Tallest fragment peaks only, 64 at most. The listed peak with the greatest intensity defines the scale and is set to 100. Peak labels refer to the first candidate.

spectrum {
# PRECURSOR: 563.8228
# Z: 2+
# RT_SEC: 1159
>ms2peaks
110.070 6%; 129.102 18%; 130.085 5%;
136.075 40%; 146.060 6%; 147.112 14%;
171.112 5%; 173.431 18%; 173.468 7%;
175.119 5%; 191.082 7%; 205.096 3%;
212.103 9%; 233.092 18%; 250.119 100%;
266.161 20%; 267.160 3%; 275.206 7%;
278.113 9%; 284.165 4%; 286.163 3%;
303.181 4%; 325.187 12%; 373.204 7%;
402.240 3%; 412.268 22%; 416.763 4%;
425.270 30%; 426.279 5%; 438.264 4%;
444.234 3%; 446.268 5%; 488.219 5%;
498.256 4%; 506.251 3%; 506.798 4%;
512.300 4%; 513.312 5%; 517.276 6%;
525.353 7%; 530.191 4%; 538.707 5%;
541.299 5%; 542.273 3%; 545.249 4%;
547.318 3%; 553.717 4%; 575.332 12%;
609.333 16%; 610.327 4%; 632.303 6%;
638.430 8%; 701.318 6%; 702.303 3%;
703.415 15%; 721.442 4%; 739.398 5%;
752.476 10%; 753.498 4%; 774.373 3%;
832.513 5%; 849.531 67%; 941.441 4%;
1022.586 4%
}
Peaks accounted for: imm(H) (110.070) | y1-H2O (129.102) | y1-NH3 (130.085) | imm(Y) (136.075) | y1 (147.112) | internal PN (212.103) | a2 (250.119) | internal HK (266.161) | y2 (275.206) | b2 (278.113) | internal PNL (325.187) | y3 (412.268) | y7-NH3^2+ (416.763) | y7^2+ (425.270) | y8^2+ (506.798) | y4 (525.353) | internal PNLIH (575.332) | y5 (638.430) | y6 (752.476) | y7-NH3 (832.513) | y7 (849.531)
Putative peptide: NYPNLIHKK 99%
Bonds covered: 8 of 8
Taxon: Fusobacterium nucleatum
Residues whose order the peaks leave open: none

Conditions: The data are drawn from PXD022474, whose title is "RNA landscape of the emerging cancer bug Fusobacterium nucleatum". Derived from Fusobacterium nucleatum subsp. nucleatum ATCC 23726. Recorded for this sample: strain: ATCC 23726. Digestion of the proteins employed trypsin. Run on Orbitrap Fusion, fragmented with HCD.